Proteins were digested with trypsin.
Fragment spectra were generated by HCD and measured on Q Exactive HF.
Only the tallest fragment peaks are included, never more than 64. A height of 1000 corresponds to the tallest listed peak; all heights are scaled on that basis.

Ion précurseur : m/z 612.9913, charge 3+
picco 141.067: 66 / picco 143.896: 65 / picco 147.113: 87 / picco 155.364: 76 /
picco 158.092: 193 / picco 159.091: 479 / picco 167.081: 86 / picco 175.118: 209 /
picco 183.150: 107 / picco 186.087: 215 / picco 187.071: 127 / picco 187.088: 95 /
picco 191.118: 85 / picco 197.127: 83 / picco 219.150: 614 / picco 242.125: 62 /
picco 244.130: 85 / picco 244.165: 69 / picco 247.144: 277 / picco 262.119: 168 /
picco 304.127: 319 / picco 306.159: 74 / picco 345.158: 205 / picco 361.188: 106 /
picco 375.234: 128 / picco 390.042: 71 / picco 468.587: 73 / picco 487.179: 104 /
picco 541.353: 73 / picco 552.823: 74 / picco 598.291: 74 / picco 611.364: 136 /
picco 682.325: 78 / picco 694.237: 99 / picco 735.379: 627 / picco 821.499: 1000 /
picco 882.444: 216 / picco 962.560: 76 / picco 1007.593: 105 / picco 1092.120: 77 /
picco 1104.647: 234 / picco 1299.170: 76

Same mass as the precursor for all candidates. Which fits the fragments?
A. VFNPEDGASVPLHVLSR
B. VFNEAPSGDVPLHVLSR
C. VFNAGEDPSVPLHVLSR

The answer is C, VFNAGEDPSVPLHVLSR. How many b and y ions match? 8 for A, 7 for B and 10 for C.

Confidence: 0.99
Peak identities:
y1-NH3 158.092
y1 175.118
internal NA 186.087
internal GE 187.071
internal VP 197.127
a2 219.150
b2 247.144
internal FN 262.119
b3 361.188
y3 375.234
y10++ 552.823
y5 611.364
b13++ 682.325
y7 821.499
y9 1007.593
y10 1104.647